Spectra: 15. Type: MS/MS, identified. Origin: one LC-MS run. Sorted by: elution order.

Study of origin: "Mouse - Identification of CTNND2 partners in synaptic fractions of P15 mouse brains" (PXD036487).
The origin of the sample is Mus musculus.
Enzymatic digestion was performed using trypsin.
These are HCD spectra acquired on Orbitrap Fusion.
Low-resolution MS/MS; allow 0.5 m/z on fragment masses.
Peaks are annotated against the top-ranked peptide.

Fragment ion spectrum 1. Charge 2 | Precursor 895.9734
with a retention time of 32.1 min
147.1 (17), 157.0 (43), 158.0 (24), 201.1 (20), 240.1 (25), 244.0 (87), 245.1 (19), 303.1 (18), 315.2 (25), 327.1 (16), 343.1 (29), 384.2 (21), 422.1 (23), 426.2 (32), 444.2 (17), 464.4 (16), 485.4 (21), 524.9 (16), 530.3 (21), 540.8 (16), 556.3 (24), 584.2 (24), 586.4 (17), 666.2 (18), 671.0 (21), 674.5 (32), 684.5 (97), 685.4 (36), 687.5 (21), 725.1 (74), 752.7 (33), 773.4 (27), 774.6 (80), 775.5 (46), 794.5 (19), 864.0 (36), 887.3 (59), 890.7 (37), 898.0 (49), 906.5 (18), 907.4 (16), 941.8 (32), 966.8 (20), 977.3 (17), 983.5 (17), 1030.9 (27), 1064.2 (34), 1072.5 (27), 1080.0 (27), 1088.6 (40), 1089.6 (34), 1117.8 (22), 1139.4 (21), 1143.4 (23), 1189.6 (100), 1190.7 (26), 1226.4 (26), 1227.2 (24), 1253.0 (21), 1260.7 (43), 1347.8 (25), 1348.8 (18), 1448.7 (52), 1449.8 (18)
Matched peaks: 147.1 is y1, 244.0 is b3, 315.2 is a4, 343.1 is b4, 426.2 is b5-H2O, 444.2 is b5, 530.3 is y4, 584.2 is b7-H2O, 674.5 is y12^2, 684.5 is y6, 685.4 is y6 isotope, 725.1 is y13^2, 773.4 is b15^2, 774.6 is y14^2, 794.5 is y7-H2O, 887.3 is precursor-H2O^2, 941.8 is y8, 1088.6 is y9, 1089.6 is y9 isotope, 1189.6 is y10, 1190.7 is y10 isotope, 1260.7 is y11, 1347.8 is y12, 1348.8 is y12 isotope, 1448.7 is y13, 1449.8 is y13 isotope
Hits:
  SGVVTSATFEQPGRQVK - 0.99
Bond coverage: 11 of 16
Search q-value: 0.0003
Residues the ladder does not order: S1-V3, E10-Q11, P12-G13, R14-Q15

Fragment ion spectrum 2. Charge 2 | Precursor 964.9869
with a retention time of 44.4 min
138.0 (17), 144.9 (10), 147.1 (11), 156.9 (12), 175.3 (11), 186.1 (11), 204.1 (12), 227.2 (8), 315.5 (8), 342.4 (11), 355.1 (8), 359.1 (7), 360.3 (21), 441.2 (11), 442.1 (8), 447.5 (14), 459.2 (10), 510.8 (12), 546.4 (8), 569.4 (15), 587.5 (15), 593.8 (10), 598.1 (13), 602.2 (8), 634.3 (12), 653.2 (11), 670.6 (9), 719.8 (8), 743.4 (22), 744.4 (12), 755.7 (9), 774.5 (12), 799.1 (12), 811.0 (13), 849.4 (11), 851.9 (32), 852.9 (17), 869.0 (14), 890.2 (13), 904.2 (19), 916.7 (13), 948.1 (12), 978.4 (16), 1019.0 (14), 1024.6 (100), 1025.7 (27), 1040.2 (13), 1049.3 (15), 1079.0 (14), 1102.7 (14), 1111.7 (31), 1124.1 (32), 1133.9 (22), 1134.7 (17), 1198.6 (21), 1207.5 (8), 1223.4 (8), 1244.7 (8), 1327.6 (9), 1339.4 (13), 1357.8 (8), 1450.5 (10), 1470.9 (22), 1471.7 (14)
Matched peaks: 144.9 is b2, 175.3 is y1, 204.1 is a3, 360.3 is b4, 441.2 is b5-H2O, 459.2 is b5, 743.4 is y7, 744.4 is y7 isotope, 849.4 is y17^2, 1024.6 is y10, 1025.7 is y10 isotope, 1111.7 is y11, 1198.6 is y12, 1470.9 is y15
Hits:
  GSSQVGSQSSPPSPSTGLLR - 0.99
Bond coverage: 9 of 19
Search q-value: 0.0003
Residues the ladder does not order: G1-S2, G6-Q8, P11-S13, P14-L19

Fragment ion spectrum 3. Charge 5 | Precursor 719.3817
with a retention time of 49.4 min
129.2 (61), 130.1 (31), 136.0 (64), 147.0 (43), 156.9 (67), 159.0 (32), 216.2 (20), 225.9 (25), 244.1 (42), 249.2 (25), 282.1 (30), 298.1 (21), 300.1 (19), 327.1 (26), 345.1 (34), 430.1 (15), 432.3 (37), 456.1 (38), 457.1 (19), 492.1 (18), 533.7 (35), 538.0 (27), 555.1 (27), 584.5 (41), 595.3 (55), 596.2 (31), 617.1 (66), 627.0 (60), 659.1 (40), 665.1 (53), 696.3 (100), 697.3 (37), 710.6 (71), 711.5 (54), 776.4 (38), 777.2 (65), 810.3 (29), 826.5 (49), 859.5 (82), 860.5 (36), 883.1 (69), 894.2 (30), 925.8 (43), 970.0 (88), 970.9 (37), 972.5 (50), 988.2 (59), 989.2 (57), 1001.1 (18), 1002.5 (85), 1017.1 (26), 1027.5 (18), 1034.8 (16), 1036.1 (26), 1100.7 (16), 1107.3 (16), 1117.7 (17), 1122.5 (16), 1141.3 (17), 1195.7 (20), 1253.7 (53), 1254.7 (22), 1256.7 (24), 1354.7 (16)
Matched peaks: 136.0 is Imm-Y, 147.0 is a2, 298.1 is y5^2, 345.1 is y3 or b4-H2O, 432.3 is y4, 492.1 is b5, 595.3 is y5, 696.3 is y6, 697.3 is y6 isotope, 859.5 is y7, 860.5 is y7 isotope, 970.0 is y26^3, 972.5 is y8, 1002.5 is y27^3, 1017.1 is y18^2, 1034.8 is y28^3, 1253.7 is y11, 1354.7 is y12
Hits:
  SSSTEPPPPVRQEPAPKPNNKTPAILYTYSGLR - 0.99
Bond coverage: 11 of 32
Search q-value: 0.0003
Residues the ladder does not order: S1-E5, P8-A15, P16-K21, P23-I25, S30-R33

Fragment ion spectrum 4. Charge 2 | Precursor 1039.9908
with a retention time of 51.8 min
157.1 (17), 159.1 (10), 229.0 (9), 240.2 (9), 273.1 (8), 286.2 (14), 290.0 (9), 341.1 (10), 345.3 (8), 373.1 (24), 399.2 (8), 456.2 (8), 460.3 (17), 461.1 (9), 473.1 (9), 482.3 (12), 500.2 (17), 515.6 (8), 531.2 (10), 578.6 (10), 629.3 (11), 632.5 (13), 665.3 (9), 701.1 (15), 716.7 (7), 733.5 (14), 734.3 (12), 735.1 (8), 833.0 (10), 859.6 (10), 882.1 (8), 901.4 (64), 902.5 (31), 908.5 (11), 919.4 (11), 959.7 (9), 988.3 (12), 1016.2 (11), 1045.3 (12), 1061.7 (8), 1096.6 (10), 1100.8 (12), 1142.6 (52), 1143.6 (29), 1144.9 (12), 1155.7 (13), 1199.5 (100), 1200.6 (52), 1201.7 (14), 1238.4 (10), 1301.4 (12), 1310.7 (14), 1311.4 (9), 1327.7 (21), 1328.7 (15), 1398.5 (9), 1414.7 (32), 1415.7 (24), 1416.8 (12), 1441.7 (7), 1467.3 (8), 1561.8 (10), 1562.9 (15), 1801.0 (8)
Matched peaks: 157.1 is y1-H2O, 229.0 is b2, 286.2 is b3, 373.1 is y3, 399.2 is b4-H2O, 460.3 is y4, 500.2 is b5-H2O, 531.2 is y5, 632.5 is y6, 665.3 is b6, 733.5 is y7, 901.4 is y9, 902.5 is y9 isotope, 919.4 is b9-H2O, 1045.3 is y11, 1142.6 is y12, 1143.6 is y12 isotope, 1199.5 is y13, 1200.6 is y13 isotope, 1310.7 is y14-NH3, 1327.7 is y14, 1414.7 is y15, 1415.7 is y15 isotope, 1561.8 is y16
Hits:
  EVGMTFSQGPGSPATTASPTR - 0.99
Bond coverage: 14 of 20
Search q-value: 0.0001
Residues the ladder does not order: E1-V2, M4-T5, G11-S12, P13-A14, P19-R21

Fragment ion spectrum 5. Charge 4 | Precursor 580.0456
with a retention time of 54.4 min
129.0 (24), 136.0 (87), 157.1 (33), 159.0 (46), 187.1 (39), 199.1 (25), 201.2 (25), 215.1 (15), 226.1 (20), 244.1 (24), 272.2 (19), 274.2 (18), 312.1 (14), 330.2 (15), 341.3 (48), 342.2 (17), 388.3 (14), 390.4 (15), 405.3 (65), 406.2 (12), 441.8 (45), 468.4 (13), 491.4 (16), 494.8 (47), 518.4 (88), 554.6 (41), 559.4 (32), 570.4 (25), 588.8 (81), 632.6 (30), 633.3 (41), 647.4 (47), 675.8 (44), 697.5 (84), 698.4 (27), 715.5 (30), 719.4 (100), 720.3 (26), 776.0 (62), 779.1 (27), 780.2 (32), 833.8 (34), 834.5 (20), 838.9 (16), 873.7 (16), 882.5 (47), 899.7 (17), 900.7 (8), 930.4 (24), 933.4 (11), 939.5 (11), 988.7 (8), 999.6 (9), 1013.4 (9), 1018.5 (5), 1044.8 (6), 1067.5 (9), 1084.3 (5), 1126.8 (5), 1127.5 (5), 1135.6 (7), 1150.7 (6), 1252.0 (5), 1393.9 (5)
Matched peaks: 136.0 is Imm-Y, 157.1 is y1-H2O, 201.2 is b2, 274.2 is y2, 388.3 is y3-NH3, 405.3 is y3, 406.2 is y3 isotope, 518.4 is y4, 559.4 is b11-H2O^2, 633.3 is b12^2, 647.4 is y5, 697.5 is b13^2, 715.5 is b19^3, 779.1 is b14^2, 1018.5 is b10-H2O, 1135.6 is b11, 1393.9 is b13
Hits:
  LSGGVHRLESVEEYNELMVR - 0.99
Bond coverage: 10 of 19
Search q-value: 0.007
Residues the ladder does not order: L1-S2, G3-V11

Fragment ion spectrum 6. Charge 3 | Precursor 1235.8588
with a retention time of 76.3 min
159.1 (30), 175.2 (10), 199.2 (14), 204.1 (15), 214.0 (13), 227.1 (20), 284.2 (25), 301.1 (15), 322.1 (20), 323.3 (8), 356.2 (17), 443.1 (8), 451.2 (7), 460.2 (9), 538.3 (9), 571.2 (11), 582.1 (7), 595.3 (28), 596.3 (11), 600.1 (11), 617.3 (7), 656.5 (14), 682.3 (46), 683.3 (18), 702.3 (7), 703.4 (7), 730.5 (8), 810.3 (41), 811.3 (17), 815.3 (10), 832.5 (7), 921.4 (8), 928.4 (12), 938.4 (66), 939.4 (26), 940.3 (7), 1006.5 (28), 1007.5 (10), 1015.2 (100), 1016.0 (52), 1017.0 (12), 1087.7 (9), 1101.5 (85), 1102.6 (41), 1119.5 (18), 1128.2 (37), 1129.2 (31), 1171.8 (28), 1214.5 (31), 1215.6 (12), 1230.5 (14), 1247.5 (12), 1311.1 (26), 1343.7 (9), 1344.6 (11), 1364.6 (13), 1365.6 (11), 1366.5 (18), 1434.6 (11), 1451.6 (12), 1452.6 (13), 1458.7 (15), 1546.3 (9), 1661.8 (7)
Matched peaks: 159.1 is Imm-W, 175.2 is y1, 284.2 is b2-NH3, 301.1 is b2, 322.1 is y2, 451.2 is y3, 538.3 is y4, 595.3 is y5, 596.3 is y5 isotope, 600.1 is b5-NH3, 617.3 is b5, 682.3 is y6, 683.3 is y6 isotope, 702.3 is a6, 810.3 is y7, 811.3 is y7 isotope, 921.4 is y8-NH3, 938.4 is y8, 939.4 is y8 isotope, 1015.2 is y17^2, 1101.5 is y9, 1102.6 is y9 isotope, 1119.5 is y19-NH3^2 or y19-H2O^2, 1128.2 is y19^2, 1171.8 is y20^2, 1214.5 is y10, 1215.6 is y10 isotope, 1343.7 is y11, 1364.6 is b11, 1434.6 is b12-NH3, 1451.6 is b12, 1452.6 is b12 isotope, 1458.7 is y12
Hits:
  WNSNDLMDKMESPEPEESQDEIYQQSGSEFR - 0.99
Bond coverage: 17 of 30
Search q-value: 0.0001
Residues the ladder does not order: W1-N2, S3-D5, L6-E11, P13-E14, P15-Q19

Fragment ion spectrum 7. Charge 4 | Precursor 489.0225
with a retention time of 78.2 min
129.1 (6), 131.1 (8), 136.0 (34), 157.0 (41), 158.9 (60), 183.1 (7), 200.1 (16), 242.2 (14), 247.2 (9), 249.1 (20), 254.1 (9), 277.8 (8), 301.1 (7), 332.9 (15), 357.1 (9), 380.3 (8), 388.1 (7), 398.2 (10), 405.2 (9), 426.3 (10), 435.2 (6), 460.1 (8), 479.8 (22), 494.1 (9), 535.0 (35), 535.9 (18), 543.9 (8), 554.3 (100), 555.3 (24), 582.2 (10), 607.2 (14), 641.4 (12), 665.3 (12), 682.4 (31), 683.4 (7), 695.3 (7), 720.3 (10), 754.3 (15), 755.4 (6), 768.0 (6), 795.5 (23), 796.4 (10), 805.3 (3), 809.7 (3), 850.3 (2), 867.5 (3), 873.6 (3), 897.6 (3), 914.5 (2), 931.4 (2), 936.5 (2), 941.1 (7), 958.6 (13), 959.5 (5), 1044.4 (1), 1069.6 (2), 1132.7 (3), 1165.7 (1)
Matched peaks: 129.1 is y1-H2O, 136.0 is Imm-Y, 200.1 is a2, 277.8 is y5^2, 301.1 is y3, 357.1 is b3, 398.2 is y7^2, 479.8 is y8^2, 494.1 is b4, 543.9 is y9^2, 554.3 is y5, 555.3 is y5 isotope, 641.4 is b5, 665.3 is y6-NH3, 682.4 is y6, 683.4 is y6 isotope, 754.3 is b6, 755.4 is b6 isotope, 795.5 is y7, 796.4 is y7 isotope, 850.3 is b7-NH3, 867.5 is b7, 958.6 is y8, 959.5 is y8 isotope, 1069.6 is y9-NH3
Hits:
  NLEHFLLQYLQPRPGK - 0.99
Bond coverage: 10 of 15
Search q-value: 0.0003
Residues the ladder does not order: N1-E3, P12-R13, P14-K16

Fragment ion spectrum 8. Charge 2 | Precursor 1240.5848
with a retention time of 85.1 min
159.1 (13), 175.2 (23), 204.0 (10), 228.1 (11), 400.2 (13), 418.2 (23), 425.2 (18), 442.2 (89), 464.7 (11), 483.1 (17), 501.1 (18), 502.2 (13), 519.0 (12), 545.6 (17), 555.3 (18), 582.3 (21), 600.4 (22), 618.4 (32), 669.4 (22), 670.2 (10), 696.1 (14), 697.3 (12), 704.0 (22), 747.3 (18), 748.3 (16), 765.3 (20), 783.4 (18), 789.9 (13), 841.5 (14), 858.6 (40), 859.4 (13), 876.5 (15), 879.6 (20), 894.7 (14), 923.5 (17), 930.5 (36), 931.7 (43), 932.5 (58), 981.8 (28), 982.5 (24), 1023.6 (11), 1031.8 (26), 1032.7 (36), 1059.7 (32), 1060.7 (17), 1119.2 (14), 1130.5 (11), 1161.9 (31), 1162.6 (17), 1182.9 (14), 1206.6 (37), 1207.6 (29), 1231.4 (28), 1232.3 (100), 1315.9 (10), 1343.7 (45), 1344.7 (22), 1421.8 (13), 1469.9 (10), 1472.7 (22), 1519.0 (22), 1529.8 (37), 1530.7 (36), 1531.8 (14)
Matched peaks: 175.2 is y1, 228.1 is b3-H2O, 400.2 is b5-H2O, 418.2 is b5, 425.2 is y4-NH3, 442.2 is y4, 555.3 is y5, 600.4 is b7-H2O, 618.4 is b7, 669.4 is y6, 670.2 is y6 isotope, 747.3 is b8-H2O, 765.3 is b8, 783.4 is y7, 858.6 is y14^2, 930.5 is y8, 981.8 is y16^2, 1059.7 is y9, 1060.7 is y9 isotope, 1161.9 is y20^2, 1206.6 is y10, 1207.6 is y10 isotope, 1343.7 is y11, 1344.7 is y11 isotope, 1472.7 is y12, 1529.8 is y13, 1530.7 is y13 isotope
Hits:
  SASGDTVFWGEHFEFNNLPAVR - 0.99
Bond coverage: 16 of 21
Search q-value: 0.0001
Residues the ladder does not order: S1-A2, S3-D5, P19-V21

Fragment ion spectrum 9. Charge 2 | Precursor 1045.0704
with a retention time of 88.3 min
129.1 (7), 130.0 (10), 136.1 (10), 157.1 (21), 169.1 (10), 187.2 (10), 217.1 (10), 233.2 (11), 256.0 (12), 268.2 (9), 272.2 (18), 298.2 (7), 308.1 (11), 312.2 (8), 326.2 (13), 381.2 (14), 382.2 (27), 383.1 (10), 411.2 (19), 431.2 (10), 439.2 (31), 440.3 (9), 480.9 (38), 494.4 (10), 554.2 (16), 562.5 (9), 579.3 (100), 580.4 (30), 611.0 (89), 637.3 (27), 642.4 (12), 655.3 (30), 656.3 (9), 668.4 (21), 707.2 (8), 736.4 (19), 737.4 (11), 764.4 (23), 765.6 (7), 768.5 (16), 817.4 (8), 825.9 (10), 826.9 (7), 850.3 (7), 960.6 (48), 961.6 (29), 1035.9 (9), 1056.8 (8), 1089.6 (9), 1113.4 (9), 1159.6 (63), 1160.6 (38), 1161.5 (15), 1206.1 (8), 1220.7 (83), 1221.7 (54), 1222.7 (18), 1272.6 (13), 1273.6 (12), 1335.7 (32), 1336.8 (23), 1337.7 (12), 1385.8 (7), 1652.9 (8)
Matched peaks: 136.1 is Imm-Y, 157.1 is y1-H2O, 272.2 is y2, 298.2 is a3, 308.1 is b3-H2O, 326.2 is b3, 411.2 is a4, 439.2 is b4, 440.3 is b4 isotope, 480.9 is y9^2, 554.2 is b5, 562.5 is y10^2, 579.3 is y5, 580.4 is y5 isotope, 611.0 is y11^2, 637.3 is b6-H2O, 655.3 is b6, 656.3 is b6 isotope, 668.4 is y12^2, 736.4 is b7-H2O, 764.4 is y7, 765.6 is y7 isotope, 768.5 is y14^2, 825.9 is y15^2, 960.6 is y9, 961.6 is y9 isotope, 1035.9 is precursor-H2O^2, 1220.7 is y11, 1221.7 is y11 isotope, 1335.7 is y12, 1336.8 is y12 isotope
Hits:
  [-17.0265]-QTIIDTVDPYPVGKPPLPR - 0.99
Bond coverage: 11 of 18
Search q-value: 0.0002
Residues the ladder does not order: Q1-I3, P11-V12, G13-K14, P15-L17, P18-R19

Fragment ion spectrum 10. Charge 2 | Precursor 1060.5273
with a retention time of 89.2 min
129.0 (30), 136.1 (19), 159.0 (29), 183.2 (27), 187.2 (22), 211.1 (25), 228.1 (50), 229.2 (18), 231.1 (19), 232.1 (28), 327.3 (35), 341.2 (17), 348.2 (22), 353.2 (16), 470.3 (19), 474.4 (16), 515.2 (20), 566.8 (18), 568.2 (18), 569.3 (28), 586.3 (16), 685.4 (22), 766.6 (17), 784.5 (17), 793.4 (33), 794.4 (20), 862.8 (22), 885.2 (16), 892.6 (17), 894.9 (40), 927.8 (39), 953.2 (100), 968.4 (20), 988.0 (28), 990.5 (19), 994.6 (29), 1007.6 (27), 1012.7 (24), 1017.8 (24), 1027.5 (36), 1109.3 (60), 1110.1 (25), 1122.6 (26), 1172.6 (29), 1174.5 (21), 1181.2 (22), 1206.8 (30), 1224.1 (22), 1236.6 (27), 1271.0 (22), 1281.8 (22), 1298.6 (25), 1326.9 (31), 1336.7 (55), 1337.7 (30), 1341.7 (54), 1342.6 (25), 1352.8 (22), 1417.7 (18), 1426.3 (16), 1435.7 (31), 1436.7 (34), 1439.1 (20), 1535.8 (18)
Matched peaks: 129.0 is b2, 348.2 is y3, 568.2 is b7-H2O, 586.3 is b7, 685.4 is b8, 784.5 is b9, 953.2 is y17^2, 994.6 is y8, 1122.6 is y9, 1236.6 is b13-H2O, 1336.7 is y11, 1337.7 is y11 isotope, 1417.7 is y12-H2O, 1435.7 is y12, 1436.7 is y12 isotope
Hits:
  AGSPGSEVVTLQQFLEESNK - 0.90
Bond coverage: 8 of 19
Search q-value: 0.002
Residues the ladder does not order: A1-G2, P4-E7, T10-L11, Q13-E17, S18-K20

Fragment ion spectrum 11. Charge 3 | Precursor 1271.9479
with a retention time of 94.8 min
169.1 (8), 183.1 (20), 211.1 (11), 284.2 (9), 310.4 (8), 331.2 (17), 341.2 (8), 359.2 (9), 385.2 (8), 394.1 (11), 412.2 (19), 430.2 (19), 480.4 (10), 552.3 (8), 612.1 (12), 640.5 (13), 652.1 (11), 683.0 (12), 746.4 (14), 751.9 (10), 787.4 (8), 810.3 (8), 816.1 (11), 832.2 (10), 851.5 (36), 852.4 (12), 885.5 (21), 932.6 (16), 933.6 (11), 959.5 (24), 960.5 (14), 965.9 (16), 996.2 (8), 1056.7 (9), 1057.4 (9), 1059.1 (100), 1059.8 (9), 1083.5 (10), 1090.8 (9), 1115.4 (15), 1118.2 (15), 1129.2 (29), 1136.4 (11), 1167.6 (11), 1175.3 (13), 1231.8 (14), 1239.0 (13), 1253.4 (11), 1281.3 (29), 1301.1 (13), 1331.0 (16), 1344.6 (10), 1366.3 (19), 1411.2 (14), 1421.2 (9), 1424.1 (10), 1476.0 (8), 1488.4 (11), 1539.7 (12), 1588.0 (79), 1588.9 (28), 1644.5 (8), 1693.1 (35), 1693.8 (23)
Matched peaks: 183.1 is b2-H2O, 284.2 is b3-H2O, 331.2 is a4, 341.2 is b4-H2O, 359.2 is b4, 385.2 is y3-H2O, 412.2 is b5-H2O, 430.2 is b5, 640.5 is b7, 932.6 is y8, 933.6 is y8 isotope, 996.2 is y17^2, 1059.1 is y29^3, 1083.5 is b12, 1118.2 is y19^2, 1129.2 is y31^3, 1167.6 is y20^2, 1231.8 is y21^2, 1239.0 is y35^3, 1281.3 is y22^2, 1331.0 is y23^2, 1366.3 is y24^2, 1424.1 is y25^2, 1539.7 is y28^2, 1588.0 is y29^2, 1644.5 is y30^2, 1693.1 is y31^2
Hits:
  VTTGAPIPCGADAVVQVEDTELIRESDDGTEELEVR - 0.90
Bond coverage: 15 of 35
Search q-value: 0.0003
Residues the ladder does not order: T2-G4, C9-A11, E18-D19, T20-D28, G29-R36

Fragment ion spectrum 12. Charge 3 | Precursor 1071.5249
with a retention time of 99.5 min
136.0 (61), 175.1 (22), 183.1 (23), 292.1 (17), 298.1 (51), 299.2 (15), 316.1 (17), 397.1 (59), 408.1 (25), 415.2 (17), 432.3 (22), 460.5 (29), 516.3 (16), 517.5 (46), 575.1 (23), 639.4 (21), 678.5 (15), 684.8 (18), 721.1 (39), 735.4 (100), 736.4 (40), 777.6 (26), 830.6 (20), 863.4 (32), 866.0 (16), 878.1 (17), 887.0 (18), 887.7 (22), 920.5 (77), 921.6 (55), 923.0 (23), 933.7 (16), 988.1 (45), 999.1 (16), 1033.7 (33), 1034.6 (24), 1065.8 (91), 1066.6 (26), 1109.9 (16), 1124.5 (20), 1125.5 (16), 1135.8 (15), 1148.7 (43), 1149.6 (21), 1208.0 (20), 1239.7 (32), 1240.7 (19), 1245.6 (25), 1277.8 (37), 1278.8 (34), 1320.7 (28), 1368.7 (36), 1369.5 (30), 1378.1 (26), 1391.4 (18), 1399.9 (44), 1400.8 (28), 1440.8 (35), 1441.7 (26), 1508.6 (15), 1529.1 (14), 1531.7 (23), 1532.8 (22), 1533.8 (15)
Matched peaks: 136.0 is Imm-Y, 175.1 is y1, 316.1 is b3, 415.2 is b4, 432.3 is y8^2, 460.5 is y4, 516.3 is b5, 517.5 is y10^2, 575.1 is y11^2, 639.4 is y12^2, 678.5 is y6, 684.8 is b12^2, 721.1 is y13^2, 735.4 is y7, 736.4 is y7 isotope, 777.6 is y14^2, 830.6 is b14^2, 863.4 is y8, 878.1 is b15-H2O^2, 887.0 is b15^2, 920.5 is y9, 921.6 is y9 isotope, 923.0 is y16^2, 933.7 is y24^3, 1033.7 is y10, 1034.6 is y10 isotope, 1065.8 is precursor-H2O^3, 1124.5 is b10, 1125.5 is b10 isotope, 1148.7 is y11, 1149.6 is y11 isotope, 1239.7 is b11 or b21^2, 1277.8 is y12, 1278.8 is y12 isotope, 1368.7 is b12, 1399.9 is y24^2, 1440.8 is y13, 1441.7 is y13 isotope, 1531.7 is b13, 1532.8 is b13 isotope
Hits:
  [+42.0106]-ATTVTCTRFTDEYQLYEDIGKGAFSVVR - 0.99
Bond coverage: 17 of 27
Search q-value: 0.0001
Residues the ladder does not order: A1-T3, C6-T10, D11-E12, A23-F24, S25-V27

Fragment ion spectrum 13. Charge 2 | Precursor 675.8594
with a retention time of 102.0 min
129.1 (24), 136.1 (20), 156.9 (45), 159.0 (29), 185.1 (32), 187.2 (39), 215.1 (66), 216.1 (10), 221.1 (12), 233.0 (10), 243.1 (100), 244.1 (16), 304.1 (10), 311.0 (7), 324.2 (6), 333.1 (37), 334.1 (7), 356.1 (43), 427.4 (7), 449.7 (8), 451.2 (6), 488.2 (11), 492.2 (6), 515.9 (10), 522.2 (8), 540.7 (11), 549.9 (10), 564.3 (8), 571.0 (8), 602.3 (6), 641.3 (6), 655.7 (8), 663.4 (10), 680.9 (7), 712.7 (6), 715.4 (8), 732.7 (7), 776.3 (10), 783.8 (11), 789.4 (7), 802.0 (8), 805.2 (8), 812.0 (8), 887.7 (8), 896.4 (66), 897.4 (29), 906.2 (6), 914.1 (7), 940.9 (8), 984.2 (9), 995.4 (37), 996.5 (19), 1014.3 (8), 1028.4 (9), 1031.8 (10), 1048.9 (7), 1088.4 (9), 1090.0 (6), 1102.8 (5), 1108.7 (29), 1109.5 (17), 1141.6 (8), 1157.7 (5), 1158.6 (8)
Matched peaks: 129.1 is y1-H2O, 159.0 is Imm-W, 215.1 is a2, 243.1 is b2, 333.1 is y2, 356.1 is b3, 896.4 is y7, 897.4 is y7 isotope, 995.4 is y8, 996.5 is y8 isotope, 1108.7 is y9, 1109.5 is y9 isotope
Hits:
  LELVGMDFIWK - 0.90
Bond coverage: 4 of 10
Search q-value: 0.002
Residues the ladder does not order: L1-E2, G5-I9, W10-K11

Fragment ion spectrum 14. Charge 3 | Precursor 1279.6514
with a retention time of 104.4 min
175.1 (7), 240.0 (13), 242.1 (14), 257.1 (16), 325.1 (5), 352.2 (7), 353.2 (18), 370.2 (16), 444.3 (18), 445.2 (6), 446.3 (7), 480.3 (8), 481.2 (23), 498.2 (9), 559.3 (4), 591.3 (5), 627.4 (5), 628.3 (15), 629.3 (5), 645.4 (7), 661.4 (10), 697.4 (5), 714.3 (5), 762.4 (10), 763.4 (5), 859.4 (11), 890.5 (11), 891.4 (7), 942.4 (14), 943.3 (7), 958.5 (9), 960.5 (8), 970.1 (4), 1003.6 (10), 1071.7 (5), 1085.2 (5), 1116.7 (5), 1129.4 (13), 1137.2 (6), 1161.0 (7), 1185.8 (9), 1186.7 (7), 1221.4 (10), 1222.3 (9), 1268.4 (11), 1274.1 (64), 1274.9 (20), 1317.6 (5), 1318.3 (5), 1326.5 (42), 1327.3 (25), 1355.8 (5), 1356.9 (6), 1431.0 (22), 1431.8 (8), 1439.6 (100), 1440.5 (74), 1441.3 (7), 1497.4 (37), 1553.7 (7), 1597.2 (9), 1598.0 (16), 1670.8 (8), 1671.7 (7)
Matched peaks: 175.1 is y1, 240.0 is b2-NH3, 257.1 is b2, 352.2 is b3-H2O, 353.2 is b3-NH3, 370.2 is b3, 444.3 is y4, 445.2 is y4 isotope, 481.2 is b4-NH3, 498.2 is b4, 559.3 is y5, 627.4 is b5-H2O, 628.3 is b5-NH3, 629.3 is b5-NH3 isotope, 645.4 is b5, 714.3 is b6-H2O, 859.4 is y9, 942.4 is b8-H2O, 943.3 is b8-H2O isotope, 958.5 is y10, 960.5 is b8, 970.1 is y19^2, 1071.7 is y11, 1129.4 is y22^2, 1185.8 is y23^2, 1221.4 is y24^2, 1326.5 is y26^2, 1355.8 is y14, 1439.6 is y28^2, 1553.7 is y30^2, 1597.2 is y31^2, 1670.8 is y32^2
Hits:
  QQLQFSLDPEPIAINCTAFNHNGNLLVTGAADGVIR - 0.99
Bond coverage: 18 of 35
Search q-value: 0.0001
Residues the ladder does not order: L7-D8, P9-E10, P11-I12, N15-T17, A18-N22, G23-L25, T28-A31, G33-I35

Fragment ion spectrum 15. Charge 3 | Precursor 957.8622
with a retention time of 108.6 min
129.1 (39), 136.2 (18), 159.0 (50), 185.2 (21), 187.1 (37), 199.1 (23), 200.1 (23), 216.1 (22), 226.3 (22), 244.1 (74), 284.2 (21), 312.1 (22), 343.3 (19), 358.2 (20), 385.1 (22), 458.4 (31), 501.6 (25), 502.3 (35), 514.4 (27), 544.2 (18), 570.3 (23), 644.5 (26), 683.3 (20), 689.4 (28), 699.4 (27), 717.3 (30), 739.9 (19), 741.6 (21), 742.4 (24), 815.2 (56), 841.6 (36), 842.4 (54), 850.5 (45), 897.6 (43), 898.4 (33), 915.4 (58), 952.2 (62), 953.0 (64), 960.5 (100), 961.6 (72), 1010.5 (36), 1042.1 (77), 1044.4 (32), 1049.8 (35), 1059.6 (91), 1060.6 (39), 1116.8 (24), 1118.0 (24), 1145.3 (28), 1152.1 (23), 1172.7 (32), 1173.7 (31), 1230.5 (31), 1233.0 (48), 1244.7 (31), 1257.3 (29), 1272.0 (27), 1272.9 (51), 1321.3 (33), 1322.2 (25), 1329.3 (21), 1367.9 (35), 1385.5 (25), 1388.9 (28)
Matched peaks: 129.1 is y1-H2O, 136.2 is Imm-Y, 199.1 is b2-NH3, 216.1 is b2, 244.1 is y2, 312.1 is b3-NH3, 343.3 is y3, 514.4 is b5, 570.3 is y6, 683.3 is y7, 815.2 is b15^2, 850.5 is b16^2, 915.4 is y27^3, 952.2 is precursor-H2O^3, 960.5 is y10, 961.6 is y10 isotope, 1049.8 is y21^2, 1059.6 is y11, 1060.6 is y11 isotope, 1172.7 is y12, 1272.0 is y25^2
Hits:
  QSIANFLSRPTEGVQALVGGYIGGLVPK - 0.90
Bond coverage: 13 of 27
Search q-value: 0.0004
Residues the ladder does not order: A4-N5, F6-L7, S8-Q15, G19-Y21, G23-L25, P27-K28